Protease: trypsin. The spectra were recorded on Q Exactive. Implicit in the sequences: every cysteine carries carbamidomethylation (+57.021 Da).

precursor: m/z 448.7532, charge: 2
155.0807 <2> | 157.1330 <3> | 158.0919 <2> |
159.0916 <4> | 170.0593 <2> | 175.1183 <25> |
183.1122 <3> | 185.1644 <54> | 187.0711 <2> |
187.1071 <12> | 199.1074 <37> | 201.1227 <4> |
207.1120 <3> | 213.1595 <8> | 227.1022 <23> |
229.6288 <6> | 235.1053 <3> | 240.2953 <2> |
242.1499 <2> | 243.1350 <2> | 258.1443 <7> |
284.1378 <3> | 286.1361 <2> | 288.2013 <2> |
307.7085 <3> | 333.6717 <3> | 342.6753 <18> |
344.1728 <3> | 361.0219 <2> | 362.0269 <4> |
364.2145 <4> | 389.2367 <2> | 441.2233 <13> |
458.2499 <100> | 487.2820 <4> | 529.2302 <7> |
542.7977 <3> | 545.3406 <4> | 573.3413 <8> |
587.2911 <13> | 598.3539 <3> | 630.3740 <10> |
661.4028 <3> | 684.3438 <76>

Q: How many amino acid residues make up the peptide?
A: 7 amino acid residues.

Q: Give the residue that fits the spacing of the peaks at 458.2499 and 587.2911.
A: The spacing of 129.0412 matches glutamate (E), whose residue mass is 129.0426.

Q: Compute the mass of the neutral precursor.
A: 895.492 Da, the result of (m/z minus 1.00728) times 2.

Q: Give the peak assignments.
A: y1 +R (175.1183) | y3 +PW (458.2499) | y4 +E (587.2911) | y5 +P (684.3438) | y5++ (342.6753) | b2 +VI (213.1595) | y1-NH3 (158.0919) | y2-NH3 (344.1728) | y3-NH3 (441.2233) | y5-H2O++ (333.6717) | a2 (185.1644) | int. PE-CO (199.1074) | int. PE (227.1022) | int. PW (284.1378) | imm W (159.0916)

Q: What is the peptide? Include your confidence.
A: VIPEPWR
Reliability: 0.98

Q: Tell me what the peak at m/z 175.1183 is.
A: m/z 175.1183, ion y1, the last residue (R), charge 1+.

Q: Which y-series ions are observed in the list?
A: y1, y3, y4 and y5.

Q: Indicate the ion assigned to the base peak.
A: Peak at m/z 458.2499, assigned y3: the last 3 residues (PWR), charge 1+.

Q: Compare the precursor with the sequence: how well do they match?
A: The deviation from the calculated m/z of 448.7531 is +0.3 ppm.